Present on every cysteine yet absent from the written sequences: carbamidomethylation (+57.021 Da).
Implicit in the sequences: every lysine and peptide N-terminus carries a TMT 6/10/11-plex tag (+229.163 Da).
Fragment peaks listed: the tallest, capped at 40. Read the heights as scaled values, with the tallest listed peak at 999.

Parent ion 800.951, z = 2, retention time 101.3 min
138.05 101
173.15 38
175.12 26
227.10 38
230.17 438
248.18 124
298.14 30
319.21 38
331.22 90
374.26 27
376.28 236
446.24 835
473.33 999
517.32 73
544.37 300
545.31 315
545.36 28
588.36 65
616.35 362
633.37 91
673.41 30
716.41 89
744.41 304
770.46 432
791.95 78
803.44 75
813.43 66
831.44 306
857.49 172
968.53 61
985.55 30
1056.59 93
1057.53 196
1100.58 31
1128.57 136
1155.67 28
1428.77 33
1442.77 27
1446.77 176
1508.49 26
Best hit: TDVAQSPEAPK
Estimated probability: 99%
Modified residues: only the fixed ones
Chemical formula: C64[13C]8H119N15[15N]2O23
Protein's organism: Homo sapiens
Neutral mass: 1599.887 Da
Peptide ends: one end was not made by the enzyme
Annotated peaks: 376.28 is y1 | 473.33 is y2 | 544.37 is y3 | 673.41 is y4 | 770.46 is y5 | 857.49 is y6 | 985.55 is y7 | 1056.59 is y8 | 1155.67 is y9 | 331.22 is b1 | 446.24 is b2 | 545.31 is b3 | 616.35 is b4 | 744.41 is b5 | 831.44 is b6 | 1057.53 is b8 | 1128.57 is b9 | 968.53 is y7-NH3 | 813.43 is b6-H2O | 517.32 is a3 | 588.36 is a4 | 716.41 is a5 | 803.44 is a6 | 1100.58 is a9 | 791.95 is p-H2O²⁺ | 227.10 is int(PE) | 298.14 is int(PEA) | 230.17 is intact tag

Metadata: Source organism: Homo sapiens. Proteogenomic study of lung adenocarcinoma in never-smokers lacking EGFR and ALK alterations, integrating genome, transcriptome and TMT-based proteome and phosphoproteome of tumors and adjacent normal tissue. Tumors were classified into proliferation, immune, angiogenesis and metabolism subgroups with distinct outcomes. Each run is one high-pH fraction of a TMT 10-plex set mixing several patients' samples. Conditions of this sample: material: lung tissue; clinical group: never-smoker lung adenocarcinoma without EGFR or ALK alteration; extract: tryptic peptides, high-pH reversed-phase fraction, global proteome; fraction: 1. The digesting enzyme was trypsin. These are HCD spectra acquired on Q Exactive.